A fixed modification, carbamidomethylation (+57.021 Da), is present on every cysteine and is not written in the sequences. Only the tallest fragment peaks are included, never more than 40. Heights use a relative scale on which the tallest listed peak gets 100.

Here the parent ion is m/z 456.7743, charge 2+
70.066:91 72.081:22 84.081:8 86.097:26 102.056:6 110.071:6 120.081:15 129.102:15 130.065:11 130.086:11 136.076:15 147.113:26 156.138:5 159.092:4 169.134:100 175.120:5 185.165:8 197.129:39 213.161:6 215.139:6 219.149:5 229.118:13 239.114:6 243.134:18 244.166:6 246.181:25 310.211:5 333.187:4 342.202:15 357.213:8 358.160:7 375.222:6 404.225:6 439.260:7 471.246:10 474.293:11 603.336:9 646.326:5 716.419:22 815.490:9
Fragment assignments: {"147.11": "y(1)", "246.18": "y(2)", "375.22": "y(3)", "474.29": "y(4)", "603.34": "y(5)", "716.42": "y(6)", "815.49": "y(7)", "197.13": "b(2)", "310.21": "b(3)", "439.26": "b(4)", "129.10": "y(1)-H2O", "130.09": "y(1)-NH3", "357.21": "y(3)-H2O", "169.13": "a(2)", "185.17": "VI-CO internal", "213.16": "VI internal", "215.14": "IE-CO internal", "229.12": "EV internal", "243.13": "IE internal", "342.20": "VIE internal", "358.16": "EVE internal", "471.25": "IEVE internal", "70.07": "imm(P)", "72.08": "imm(V)", "84.08": "imm(K-NH3)", "86.10": "imm(L/I)", "102.06": "imm(E)"}
Sequence: PVIEVEVK (99%)
Chemical formula: C42H73N9O13
Calculated monoisotopic mass: 911.5328 Da
Error: +1.4 ppm
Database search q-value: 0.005

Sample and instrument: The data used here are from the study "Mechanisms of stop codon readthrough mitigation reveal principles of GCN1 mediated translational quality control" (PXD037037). Species listed for the study: Caenorhabditis elegans and Homo sapiens. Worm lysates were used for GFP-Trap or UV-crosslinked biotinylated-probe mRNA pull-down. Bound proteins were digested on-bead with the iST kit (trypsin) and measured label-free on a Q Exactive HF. Proteolysis was carried out with trypsin. Data were collected with HCD fragmentation on Q Exactive HF.